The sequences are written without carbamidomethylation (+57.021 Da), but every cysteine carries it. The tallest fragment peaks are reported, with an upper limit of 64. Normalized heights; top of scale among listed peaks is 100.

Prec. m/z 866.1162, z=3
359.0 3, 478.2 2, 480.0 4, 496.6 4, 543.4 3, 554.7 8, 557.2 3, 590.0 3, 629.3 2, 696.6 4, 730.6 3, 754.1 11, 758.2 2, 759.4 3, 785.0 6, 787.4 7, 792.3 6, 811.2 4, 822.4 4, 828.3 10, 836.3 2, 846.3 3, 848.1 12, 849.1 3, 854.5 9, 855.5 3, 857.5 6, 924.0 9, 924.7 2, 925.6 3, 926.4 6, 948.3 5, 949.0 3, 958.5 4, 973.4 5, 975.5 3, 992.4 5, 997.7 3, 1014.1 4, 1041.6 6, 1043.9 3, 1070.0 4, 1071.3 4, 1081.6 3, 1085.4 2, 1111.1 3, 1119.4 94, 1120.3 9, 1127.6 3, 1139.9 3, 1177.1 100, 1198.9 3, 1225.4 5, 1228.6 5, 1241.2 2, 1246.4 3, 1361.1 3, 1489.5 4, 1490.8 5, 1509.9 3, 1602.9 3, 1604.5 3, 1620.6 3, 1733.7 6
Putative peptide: NEDPFFIILDGVEDPHNLGSVLR
Conf.: confident
Elemental formula: C117H178N30O37
Monoisotopic mass: 2595.2969 Da
Intensity explained: 54%
Protein match: 23S rRNA (Guanosine2251-2'-O)-methyltransferase (C8U37_11167, A0A2T5IJJ1)
Position in protein: 131-153
Organism: Trichococcus patagoniensis
Order not shown by the fragments: P4-F5, D10-D14, P15-R23
Annotated peaks:
ion	m/z
b3	359.0
y14++	754.1
y15++	811.2
y22+++	828.3
b7-NH3	846.3
y17++	924.0
b8-H2O	958.5
y9-NH3	975.5
y9	992.4
y18++	997.7
y20++	1119.4
y21++	1177.1

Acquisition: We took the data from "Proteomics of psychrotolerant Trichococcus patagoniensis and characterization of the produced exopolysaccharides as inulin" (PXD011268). The sample was obtained from Trichococcus patagoniensis. Recorded for this sample: strain: DSM 18806T; material: cells; treatment: growth at 0 °C; extract: French press lysate, in-gel tryptic digest; fraction: gel slice c. Digestion was done with trypsin. Fragmentation by CID; spectra measured on LTQ Orbitrap. Fragment masses are of low resolution, good to about 0.5 m/z.